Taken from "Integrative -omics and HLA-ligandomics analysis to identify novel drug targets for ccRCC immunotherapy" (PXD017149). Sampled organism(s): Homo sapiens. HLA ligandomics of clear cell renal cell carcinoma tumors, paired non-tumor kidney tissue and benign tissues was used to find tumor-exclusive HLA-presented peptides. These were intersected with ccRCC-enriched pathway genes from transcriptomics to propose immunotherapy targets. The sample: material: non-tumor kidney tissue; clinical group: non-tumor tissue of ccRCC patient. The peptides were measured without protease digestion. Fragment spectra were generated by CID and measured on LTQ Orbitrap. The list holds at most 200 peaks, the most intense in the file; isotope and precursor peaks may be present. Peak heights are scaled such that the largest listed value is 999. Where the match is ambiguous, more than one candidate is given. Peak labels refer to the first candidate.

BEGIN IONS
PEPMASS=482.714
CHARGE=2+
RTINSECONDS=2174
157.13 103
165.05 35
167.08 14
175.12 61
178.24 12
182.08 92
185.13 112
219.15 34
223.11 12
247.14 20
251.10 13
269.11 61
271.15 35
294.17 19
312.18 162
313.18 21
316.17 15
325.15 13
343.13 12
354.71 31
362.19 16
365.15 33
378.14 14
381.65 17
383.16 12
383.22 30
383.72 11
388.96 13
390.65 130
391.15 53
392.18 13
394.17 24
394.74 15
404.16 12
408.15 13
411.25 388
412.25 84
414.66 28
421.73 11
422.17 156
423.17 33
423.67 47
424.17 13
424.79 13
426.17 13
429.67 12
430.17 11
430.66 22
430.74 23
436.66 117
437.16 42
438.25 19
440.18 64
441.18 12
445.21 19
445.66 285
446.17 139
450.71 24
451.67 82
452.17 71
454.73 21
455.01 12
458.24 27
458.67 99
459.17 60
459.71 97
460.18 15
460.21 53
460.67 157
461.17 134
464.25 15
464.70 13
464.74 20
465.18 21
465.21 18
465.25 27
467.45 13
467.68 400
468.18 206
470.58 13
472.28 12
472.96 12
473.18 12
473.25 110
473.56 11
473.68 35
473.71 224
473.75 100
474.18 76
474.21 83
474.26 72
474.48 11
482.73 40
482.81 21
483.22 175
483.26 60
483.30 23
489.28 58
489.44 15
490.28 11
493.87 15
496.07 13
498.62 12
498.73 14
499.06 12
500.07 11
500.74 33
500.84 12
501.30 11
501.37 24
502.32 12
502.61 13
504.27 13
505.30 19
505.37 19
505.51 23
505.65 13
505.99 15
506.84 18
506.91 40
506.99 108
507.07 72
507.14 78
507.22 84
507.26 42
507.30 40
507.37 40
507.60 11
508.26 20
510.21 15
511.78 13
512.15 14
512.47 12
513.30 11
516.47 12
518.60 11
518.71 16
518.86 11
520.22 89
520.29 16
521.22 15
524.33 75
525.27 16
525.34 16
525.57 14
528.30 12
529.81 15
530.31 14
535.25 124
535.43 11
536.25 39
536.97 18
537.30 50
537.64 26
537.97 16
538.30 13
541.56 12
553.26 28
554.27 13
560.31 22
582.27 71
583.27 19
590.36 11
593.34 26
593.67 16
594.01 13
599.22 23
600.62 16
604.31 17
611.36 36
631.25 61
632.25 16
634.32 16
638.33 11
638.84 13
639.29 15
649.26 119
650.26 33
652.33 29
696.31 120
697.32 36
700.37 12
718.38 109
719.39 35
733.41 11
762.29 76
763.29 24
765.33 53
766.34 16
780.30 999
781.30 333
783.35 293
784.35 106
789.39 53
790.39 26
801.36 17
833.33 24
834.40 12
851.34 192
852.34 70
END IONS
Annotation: 182.08 = y(1), 269.11 = y(2), 383.16 = y(4), 520.22 = y(5), 649.26 = y(6), 780.30 = y(7), 390.65 = y(7)++, 851.34 = y(8), 426.17 = y(8)++, 185.13 = b(2), 316.17 = b(3), 445.21 = b(4), 582.27 = b(5), 639.29 = b(6), 696.31 = b(7), 783.35 = b(8), 392.18 = b(8)++, 251.10 = y(2)-H2O, 365.15 = y(4)-H2O, 631.25 = y(6)-H2O, 762.29 = y(7)-H2O, 381.65 = y(7)-H2O++, 833.33 = y(8)-H2O, 765.33 = b(8)-H2O, 157.13 = a(2), 473.71 = p-H2O++, 391.15 = y(7)++ M+1, 474.21 = p-H2O++ M+1, 521.22 = y(5) M+1, 583.27 = b(5) M+1, 632.25 = y(6)-H2O M+1, 650.26 = y(6) M+1, 697.32 = b(7) M+1, 763.29 = y(7)-H2O M+1, 766.34 = b(8)-H2O M+1, 781.30 = y(7) M+1, 784.35 = b(8) M+1, 852.34 = y(8) M+1
Likeliest peptide: LAMEHGGSY [very strong]
PTMs: none; Chemical formula: C41H61N11O14S; Theoretical neutral mass: 963.4120 Da; Cleavages seen: 8 of 8; Species: Homo sapiens; Order taken from the database: none